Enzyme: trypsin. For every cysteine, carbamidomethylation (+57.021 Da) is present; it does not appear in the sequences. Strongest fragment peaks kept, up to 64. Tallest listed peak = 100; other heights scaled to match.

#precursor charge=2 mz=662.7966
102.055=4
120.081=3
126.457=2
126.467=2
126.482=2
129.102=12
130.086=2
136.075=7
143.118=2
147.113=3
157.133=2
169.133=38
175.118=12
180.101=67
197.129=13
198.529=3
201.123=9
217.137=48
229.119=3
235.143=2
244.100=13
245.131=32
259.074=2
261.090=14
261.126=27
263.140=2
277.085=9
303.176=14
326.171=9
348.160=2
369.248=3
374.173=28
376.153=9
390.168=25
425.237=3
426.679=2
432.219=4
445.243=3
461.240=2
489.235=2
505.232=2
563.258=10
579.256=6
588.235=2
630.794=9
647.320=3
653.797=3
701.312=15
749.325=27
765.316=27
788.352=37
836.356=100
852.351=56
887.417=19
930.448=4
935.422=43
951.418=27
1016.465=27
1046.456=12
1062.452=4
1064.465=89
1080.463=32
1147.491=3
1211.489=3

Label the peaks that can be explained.
175.118 y(1) +R, 303.176 y(3) +GA, 432.219 y(4) +E, 563.258 y(5) +M, 749.325 y(7) +GE, 836.356 y(8) +S, 935.422 y(9) +V, 1064.465 y(10) +E, 1211.489 y(11) +M[+15.9949], 261.126 b(2) +LM[+15.9949], 390.168 b(3) +E, 489.235 b(4) +V, 1046.456 y(10)-H2O, 197.129 b(2)-CH4SO, 326.171 b(3)-CH4SO, 425.237 b(4)-CH4SO, 461.240 a(4), 630.794 prec-CH4SO++, 376.153 int(M[+15.9949]EV), 102.055 imm(E)

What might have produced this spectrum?
LM[+15.9949]EVSGEMEGAR
Reliability: high, 98%

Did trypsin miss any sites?
None present.

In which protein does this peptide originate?
Phosphomevalonate kinase (SMACR_03756, A0A8S8ZFP9), residues 428 to 439.